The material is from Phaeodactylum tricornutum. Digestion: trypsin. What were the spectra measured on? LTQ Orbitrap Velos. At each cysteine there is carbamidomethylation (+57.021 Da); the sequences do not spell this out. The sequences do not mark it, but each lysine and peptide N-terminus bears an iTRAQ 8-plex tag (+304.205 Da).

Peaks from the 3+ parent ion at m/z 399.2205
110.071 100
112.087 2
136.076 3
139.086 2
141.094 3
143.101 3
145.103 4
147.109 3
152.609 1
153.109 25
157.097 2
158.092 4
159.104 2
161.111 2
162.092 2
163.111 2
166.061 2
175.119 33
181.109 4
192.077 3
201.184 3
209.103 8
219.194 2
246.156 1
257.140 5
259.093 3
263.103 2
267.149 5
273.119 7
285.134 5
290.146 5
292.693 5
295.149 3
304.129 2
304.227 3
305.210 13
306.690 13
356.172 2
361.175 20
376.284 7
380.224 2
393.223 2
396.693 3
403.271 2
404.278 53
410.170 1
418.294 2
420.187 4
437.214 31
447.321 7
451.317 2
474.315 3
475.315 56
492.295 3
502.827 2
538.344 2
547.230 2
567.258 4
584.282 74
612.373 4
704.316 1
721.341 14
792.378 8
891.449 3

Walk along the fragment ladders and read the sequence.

Precursor m/z = 399.2205, charge = 3+, neutral mass = 1194.640 Da.

Beginning at water plus a proton (19.018), read the y ions from the C-terminus:
y1 175.119: +156.101 = R
y2 290.146: +115.027 = D
y3 437.214: +147.068 = F
y4 584.282: +147.068 = F
y5 721.341: +137.059 = H
y6 792.378: +71.037 = A
Step from the last y ion to MH+: 403.27 = V with the terminal +304.21

b series | from N-terminus | start H+ (1.007):
b1 404.278: +403.271 = V with the terminal +304.21
b2 475.315: +71.037 = A
b3 612.373: +137.058 = H

Calculated mass 1194.645 Da; matched peptide VAHFFDR.

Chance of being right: 99%
Peak labels: 110.071 is H immonium, 112.087 is R-NH3 immonium, 158.092 is y1-NH3, 175.119 is y1, 181.109 is internal-AH-CO, 209.103 is internal-AH, 257.140 is internal-HF-CO, 263.103 is internal-FD, 273.119 is y2-NH3, 285.134 is internal-HF, 290.146 is y2, 305.210 is cleaved tag, 306.690 is b3^2, 356.172 is internal-AHF, 361.175 is y5^2, 376.284 is a1, 380.224 is b4^2, 393.223 is precursor-H2O^3, 396.693 is y6^2, 404.278 is b1, 410.170 is internal-FFD, 420.187 is y3-NH3, 437.214 is y3, 447.321 is a2, 475.315 is b2, 547.230 is internal-HFFD, 567.258 is y4-NH3, 584.282 is y4, 612.373 is b3, 704.316 is y5-NH3, 721.341 is y5, 792.378 is y6